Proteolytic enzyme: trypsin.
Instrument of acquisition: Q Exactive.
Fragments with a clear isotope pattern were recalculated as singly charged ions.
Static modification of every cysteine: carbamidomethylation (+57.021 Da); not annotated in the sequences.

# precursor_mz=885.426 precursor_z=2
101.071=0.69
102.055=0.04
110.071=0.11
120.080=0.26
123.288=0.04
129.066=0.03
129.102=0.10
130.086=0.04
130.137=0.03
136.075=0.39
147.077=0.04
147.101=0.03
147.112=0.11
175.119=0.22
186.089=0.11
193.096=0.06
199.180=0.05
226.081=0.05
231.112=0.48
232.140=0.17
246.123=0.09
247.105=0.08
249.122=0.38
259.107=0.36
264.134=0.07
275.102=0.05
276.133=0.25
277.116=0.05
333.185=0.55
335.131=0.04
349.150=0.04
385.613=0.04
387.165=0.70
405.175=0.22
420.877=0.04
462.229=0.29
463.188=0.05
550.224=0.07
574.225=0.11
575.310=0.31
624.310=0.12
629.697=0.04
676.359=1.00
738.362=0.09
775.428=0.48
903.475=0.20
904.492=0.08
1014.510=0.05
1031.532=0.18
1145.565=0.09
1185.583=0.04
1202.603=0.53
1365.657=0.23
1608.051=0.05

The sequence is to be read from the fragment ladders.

Precursor neutral mass is 1768.837 Da (m/z 885.426, charge state 2+).

Stepping through the y ions from the C-terminus, beginning from water plus a proton (19.018):
y1 175.119: +156.101 = R
y2 232.140: +57.021 = G
y3 333.185: +101.045 = T
y4 462.229: +129.044 = E
y5 575.310: +113.081 = L/I
y6 676.359: +101.049 = T
y7 775.428: +99.069 = V
y8 903.475: +128.047 = Q
y9 1031.532: +128.057 = Q
y10 1145.565: +114.033 = N
y11 1202.603: +57.038 = G
y12 1365.657: +163.054 = Y
What remains between the final y ion and the whole peptide (MH+)? 404.19 = a stretch that the mass alone does not identify

b series from the N-terminal end, starting value H+ (1.007):
b2 277.116: +276.109 = maybe E + F; order not shown
b3 405.175: +128.059 = Q

Combined: [276.109]QYGNQQVTLETGR. These steps give only the mass of each gap. L stands for leucine or isoleucine, which have the same mass.

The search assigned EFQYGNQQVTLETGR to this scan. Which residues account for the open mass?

Gap 276.109 -> EF (276.111)
Total: 1768.838 Da calculated, 1768.837 Da from the precursor.

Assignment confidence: near certain
Fragment ions: 676.36 [y6+], 387.17 [b3-H2O+], 101.07 [immonium Q], 333.19 [y3+], 1202.60 [y11+], 775.43 [y7+], 136.08 [immonium Y], 249.12 [a2+], 259.11 [b2-H2O+], 575.31 [y5+], 462.23 [y4+], 120.08 [immonium F], 276.13 [int. FQ], 1365.66 [y12+], 405.18 [b3+], 175.12 [y1+], 903.48 [y8+], 1031.53 [y9+], 232.14 [y2+], 738.36 [y13-H2O++], 1145.57 [y10+], 550.22 [b4-H2O+], 277.12 [b2+], 1014.51 [y9-NH3+], 463.19 [int. QYGN], 1185.58 [y11-NH3+], 102.06 [a1+], 335.13 [int. YGN], 349.15 [int. QYG]